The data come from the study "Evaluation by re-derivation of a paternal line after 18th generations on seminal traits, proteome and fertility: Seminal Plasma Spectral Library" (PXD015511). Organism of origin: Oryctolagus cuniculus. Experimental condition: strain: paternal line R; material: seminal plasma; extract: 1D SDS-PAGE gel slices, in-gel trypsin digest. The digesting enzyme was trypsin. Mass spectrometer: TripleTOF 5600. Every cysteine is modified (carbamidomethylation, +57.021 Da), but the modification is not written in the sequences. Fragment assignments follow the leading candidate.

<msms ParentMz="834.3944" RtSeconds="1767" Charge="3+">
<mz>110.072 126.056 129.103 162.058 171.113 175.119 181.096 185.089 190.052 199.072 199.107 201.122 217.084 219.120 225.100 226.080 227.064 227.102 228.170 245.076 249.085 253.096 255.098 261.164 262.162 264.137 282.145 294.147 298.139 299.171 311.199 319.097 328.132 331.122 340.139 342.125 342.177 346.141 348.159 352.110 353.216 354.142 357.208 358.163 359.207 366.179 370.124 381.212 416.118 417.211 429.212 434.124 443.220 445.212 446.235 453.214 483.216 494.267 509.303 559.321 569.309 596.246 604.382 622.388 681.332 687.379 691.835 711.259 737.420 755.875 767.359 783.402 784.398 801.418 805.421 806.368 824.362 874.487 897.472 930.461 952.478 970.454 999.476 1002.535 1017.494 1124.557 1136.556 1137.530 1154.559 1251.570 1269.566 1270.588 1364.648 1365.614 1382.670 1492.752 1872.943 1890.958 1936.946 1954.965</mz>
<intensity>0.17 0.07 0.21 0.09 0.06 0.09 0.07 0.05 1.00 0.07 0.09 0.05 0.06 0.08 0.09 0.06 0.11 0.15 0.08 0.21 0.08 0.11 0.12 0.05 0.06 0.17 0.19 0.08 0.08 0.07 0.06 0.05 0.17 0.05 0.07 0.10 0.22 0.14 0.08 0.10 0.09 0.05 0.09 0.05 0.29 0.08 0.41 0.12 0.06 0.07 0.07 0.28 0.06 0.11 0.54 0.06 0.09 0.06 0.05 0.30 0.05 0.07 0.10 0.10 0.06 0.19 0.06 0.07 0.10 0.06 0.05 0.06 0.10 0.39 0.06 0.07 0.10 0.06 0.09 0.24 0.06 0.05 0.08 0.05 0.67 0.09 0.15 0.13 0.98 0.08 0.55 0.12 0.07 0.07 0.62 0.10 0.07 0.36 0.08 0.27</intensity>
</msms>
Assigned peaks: 190.052: b1, 1154.559: y10, 1017.494: y9, 1382.670: y12, 1269.566: y11, 446.235: y4, 370.124: b3-CH4SO, 801.418: y7, 1890.958: y17-CH4SO, 559.321: y5, 359.207: y3, 434.124: b3, 1954.965: y17, 930.461: y8, 342.177: y3-NH3, 245.076: internal-ED, 687.379: y6, 110.072: immonium H, 328.132: internal-PTM(ox)-H2O, 1136.556: y10-H2O, 346.141: internal-PTM(ox), 1137.530: y10-NH3, 255.098: b2-CH4SO, 445.212: internal-PTM(ox)V, 253.096: internal-DH, 1492.752: y13-H2O, 784.398: y7-NH3, 162.058: a1, 175.119: y1, 199.107: internal-PT, 225.100: internal-HS, 999.476: y9-H2O, 1936.946: y17-H2O, 348.159: internal-TM(ox)V, 1251.570: y11-H2O, 366.179: internal-LDH, 228.170: internal-VK, 1364.648: y12-H2O, 429.212: y4-NH3, 199.072: internal-SE-H2O, 181.096: internal-PT-H2O, 805.421: y14++, 755.875: y13++, 217.084: internal-SE, 783.402: y7-H2O, 691.835: y12++, 416.118: b3-H2O, 171.113: internal-PT-CO, 331.122: internal-SEN, 358.163: internal-EDL, 354.142: internal-HSE, 201.122: internal-IS, 319.097: b2
Putative peptide: (ac)-M(ox)EDLPTM(ox)VKLDHSENQISPSR - 99%
Modifications: acetylation on the N-terminus, oxidation on M1 and oxidation on M7
Chemical formula: C103H169N29O39S2
Calculated monoisotopic mass: 2500.1574 Da
Precursor mass error: +1.6 ppm
Intensity explained: 73%
Backbone bonds with an ion: 17 of 20
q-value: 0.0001
Neutral mass: 2500.161 Da
Residues the ladder does not order: P5-M7, P19-S20